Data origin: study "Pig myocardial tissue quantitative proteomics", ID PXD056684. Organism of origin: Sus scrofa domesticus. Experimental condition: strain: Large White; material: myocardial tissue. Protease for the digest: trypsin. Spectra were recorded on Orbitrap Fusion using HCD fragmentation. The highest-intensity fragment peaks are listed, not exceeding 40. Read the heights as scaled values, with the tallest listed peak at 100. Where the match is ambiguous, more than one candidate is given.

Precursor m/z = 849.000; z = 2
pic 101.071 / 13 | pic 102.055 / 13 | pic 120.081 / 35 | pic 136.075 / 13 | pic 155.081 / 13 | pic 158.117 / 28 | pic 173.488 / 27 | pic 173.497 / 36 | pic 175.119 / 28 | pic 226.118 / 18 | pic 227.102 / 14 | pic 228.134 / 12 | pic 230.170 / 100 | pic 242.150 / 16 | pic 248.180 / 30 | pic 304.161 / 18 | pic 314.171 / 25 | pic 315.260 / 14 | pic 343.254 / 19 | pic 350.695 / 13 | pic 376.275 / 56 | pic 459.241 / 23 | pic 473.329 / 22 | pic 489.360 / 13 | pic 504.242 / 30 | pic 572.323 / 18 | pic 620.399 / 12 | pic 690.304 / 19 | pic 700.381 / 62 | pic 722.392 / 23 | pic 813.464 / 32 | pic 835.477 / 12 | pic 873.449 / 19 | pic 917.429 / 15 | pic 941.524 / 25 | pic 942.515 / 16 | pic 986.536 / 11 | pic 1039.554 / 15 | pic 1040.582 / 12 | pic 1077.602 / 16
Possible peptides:
  [+229.1629]-IESYIIEMLK[+229.1629]: almost certain, 99%
Elemental formula: C73[13C]8H135N13[15N]2O21S | Calculated mass: 1695.9887 Da | Intensity explained: 31% | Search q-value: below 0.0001
What each peak is: 376.275: y1; 489.360: y2; 620.399: y3; 343.254: b1; 722.392: b4; 835.477: b5; 1077.602: b7; 315.260: a1; 102.055: imm(E); 136.075: imm(Y); 230.170: tag ion